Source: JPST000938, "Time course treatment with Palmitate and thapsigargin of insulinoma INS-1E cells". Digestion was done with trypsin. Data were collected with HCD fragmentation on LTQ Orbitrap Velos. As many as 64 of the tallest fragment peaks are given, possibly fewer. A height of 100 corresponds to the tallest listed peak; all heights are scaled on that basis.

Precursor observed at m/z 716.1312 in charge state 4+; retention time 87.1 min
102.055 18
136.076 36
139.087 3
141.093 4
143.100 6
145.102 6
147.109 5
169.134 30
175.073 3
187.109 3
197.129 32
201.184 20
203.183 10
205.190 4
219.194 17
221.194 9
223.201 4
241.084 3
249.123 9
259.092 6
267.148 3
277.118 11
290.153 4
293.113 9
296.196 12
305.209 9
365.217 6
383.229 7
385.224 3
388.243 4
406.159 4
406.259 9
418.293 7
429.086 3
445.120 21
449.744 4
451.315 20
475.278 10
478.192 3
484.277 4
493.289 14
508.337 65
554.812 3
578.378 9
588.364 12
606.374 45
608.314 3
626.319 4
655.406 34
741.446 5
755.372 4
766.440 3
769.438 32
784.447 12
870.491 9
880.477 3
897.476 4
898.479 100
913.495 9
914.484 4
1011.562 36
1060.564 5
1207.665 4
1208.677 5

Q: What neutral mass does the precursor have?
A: 2860.496 Da [(m/z − 1.00728) × 4].

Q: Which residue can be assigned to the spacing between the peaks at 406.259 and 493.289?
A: It works out to 87.030, which fits serine (S) (residue mass 87.032).

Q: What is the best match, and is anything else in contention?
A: {"(itraq8)-TSLYEIPVVSSSSFFEEFGK(itraq8)": "99%"}

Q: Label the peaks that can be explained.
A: 451.315 is y1, 508.337 is y2, 655.406 is y3, 784.447 is y4, 913.495 is y5, 1060.564 is y6, 406.259 is b1, 493.289 is b2, 606.374 is b3, 769.438 is b4, 898.479 is b5, 1011.562 is b6, 766.440 is y4-18, 475.278 is b2-18, 588.364 is b3-18, 578.378 is a3, 741.446 is a4, 870.491 is a5, 169.134 is int. PV-28, 175.073 is int. SS, 187.109 is int. VS, 197.129 is int. PV, 241.084 is int. EE-18, 249.123 is int. FE-28, 259.092 is int. EE, 277.118 is int. FE, 293.113 is int. YE, 296.196 is int. PVV, 383.229 is int. PVVS, 406.159 is int. FEE, 102.055 is imm E, 136.076 is imm Y, 305.209 is whole tag, 914.484 is y5 isotope

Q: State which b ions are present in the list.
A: b1, b2, b3, b4, b5 and b6.

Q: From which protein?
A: Inhibitor of Bruton tyrosine kinase (Ibtk, A0A8I5ZUJ7, Rattus norvegicus), residues 534 to 553.

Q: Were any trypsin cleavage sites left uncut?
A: No, none.

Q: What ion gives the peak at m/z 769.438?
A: m/z 769.438 corresponds to b4, i.e. the first 4 residues (TSLY), charge 1+.